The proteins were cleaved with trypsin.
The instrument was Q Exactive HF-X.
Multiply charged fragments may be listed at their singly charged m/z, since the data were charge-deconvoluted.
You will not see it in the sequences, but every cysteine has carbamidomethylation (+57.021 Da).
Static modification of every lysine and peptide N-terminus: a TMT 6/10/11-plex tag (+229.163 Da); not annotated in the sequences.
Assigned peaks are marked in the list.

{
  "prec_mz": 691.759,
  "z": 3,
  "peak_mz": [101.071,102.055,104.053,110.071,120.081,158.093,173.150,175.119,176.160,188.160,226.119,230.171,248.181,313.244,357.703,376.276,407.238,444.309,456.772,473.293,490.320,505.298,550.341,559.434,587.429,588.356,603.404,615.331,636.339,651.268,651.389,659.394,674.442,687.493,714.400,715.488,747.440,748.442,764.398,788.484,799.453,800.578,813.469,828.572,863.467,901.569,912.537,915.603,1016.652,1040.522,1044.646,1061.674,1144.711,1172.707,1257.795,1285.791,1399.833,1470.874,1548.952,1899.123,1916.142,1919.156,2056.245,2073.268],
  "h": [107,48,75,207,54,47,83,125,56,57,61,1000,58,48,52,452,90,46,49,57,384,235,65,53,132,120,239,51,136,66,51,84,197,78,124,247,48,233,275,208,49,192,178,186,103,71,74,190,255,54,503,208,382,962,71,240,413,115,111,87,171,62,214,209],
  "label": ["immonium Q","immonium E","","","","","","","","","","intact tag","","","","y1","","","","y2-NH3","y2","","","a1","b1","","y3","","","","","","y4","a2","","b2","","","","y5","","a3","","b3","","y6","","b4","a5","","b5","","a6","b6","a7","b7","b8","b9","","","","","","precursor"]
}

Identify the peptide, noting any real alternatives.
KQISEQLNALNK (high, 99%)